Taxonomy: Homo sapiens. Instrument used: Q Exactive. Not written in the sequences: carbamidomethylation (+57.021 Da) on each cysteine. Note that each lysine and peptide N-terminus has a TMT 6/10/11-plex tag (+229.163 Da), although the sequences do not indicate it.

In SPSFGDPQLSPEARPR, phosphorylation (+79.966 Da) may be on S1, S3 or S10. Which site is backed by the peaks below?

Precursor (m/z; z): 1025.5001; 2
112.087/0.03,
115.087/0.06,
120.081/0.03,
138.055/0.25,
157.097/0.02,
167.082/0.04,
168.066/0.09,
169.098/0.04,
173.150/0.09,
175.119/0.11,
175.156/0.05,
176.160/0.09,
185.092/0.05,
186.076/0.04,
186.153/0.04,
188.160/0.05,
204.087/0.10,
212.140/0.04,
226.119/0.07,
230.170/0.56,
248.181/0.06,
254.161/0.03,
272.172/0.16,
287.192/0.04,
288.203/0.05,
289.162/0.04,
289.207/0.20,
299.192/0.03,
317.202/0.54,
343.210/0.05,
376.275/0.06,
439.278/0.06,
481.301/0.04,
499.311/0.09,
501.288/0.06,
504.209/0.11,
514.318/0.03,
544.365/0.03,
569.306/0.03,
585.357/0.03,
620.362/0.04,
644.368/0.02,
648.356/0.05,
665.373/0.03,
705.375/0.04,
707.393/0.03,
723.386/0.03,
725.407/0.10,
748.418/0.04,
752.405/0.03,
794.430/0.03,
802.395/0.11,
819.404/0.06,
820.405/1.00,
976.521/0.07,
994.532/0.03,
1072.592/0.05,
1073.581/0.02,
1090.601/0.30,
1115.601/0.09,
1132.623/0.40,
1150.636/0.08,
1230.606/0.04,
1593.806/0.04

The observation of b3 at 501.288, b4 at 648.356 and b6 at 820.405 is consistent with S10 and inconsistent with S3. The modification must be on S10, not on S1, to fit b1 at 317.202, b3 at 501.288 and b6 at 820.405. The modification lies on S10, hence SPSFGDPQLS[Phospho]PEARPR.

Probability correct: 99%
Interpreted peaks: imm(R-17) 112.087; imm(F) 120.081; internal-PS-28 157.097; internal-PS-18 167.082; y1 175.119; internal-PS 185.092; internal-PQ 226.119; intact tag 230.170; y2-18 254.161; y2 272.172; a1 289.207; b1 317.202; y4-18 481.301; y4 499.311; b3 501.288; internal-PSFGD 504.209; a4 620.362; b4 648.356; b5 705.375; y6-18 707.393; y6 725.407; y7-98 794.430; b6-18 802.395; b6 820.405; p-98^2 976.521; y10-98 1132.623; y10 1230.606